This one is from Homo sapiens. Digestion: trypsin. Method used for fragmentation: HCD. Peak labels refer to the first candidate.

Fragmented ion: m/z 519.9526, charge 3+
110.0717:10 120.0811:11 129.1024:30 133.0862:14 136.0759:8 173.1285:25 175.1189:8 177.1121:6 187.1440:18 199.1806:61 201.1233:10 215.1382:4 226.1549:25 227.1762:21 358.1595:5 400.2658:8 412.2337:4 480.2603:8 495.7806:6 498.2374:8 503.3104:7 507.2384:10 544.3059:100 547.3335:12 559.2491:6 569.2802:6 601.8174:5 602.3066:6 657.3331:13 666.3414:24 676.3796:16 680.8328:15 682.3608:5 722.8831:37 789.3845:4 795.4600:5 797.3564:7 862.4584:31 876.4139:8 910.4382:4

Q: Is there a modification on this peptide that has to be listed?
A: Modifications to report: none.

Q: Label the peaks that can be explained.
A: y3 (400.27); y4 (547.33); y5 (676.38); y6 (862.46); y7++ (495.78); y8++ (544.31); y9++ (601.82); y10++ (666.34); y11++ (722.88); b2 (227.18); y1-H2O (129.10); y10-H2O++ (657.33); a2 (199.18); int(PK) (226.15); int(LED) (358.16); int(PKW) (412.23); F immonium (120.08)

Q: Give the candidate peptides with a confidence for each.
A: ILEDPKWEFPRK (prob. 0.99)

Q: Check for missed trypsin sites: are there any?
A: 2: after K6 and R11.

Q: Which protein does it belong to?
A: Proto-oncogene tyrosine-protein kinase receptor Ret (RET, P07949), residues 711 to 722.

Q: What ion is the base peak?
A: Peak m/z 544.3059 -> y8++: the last 8 residues (PKWEFPRK), charge 2+.